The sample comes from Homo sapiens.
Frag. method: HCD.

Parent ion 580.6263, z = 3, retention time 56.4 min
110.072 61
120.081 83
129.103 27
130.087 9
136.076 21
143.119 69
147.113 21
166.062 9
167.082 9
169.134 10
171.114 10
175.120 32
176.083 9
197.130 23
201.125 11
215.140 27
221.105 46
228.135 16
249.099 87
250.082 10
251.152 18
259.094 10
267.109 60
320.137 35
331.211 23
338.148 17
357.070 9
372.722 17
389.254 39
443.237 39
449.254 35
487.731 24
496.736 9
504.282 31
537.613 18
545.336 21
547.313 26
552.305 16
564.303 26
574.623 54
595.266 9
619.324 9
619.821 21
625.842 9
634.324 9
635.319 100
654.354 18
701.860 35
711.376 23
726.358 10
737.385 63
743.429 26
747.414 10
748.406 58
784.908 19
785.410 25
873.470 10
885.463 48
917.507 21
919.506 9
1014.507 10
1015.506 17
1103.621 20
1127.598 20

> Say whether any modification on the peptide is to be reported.
The answer is no.

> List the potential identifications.
EHAFQLEHIMDLTR
Conf.: secure, 99%

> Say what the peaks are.
y1 = 175.120 | y3 = 389.254 | y4 = 504.282 | y5 = 635.319 | y6 = 748.406 | y7 = 885.463 | y7++ = 443.237 | y8 = 1014.507 | y9 = 1127.598 | y9++ = 564.303 | y11++ = 701.860 | y12++ = 737.385 | y13+++ = 537.613 | b2 = 267.109 | b3 = 338.148 | b6 = 726.358 | b8++ = 496.736 | y10-H2O++ = 619.324 | y10-NH3++ = 619.821 | b2-H2O = 249.099 | b3-H2O = 320.137 | b5-H2O = 595.266 | b8-H2O++ = 487.731 | precursor-H2O+++ = 574.623 | int LT-H2O = 197.130 | int LT = 215.140 | int HI = 251.152 | imm(H) = 110.072 | imm(F) = 120.081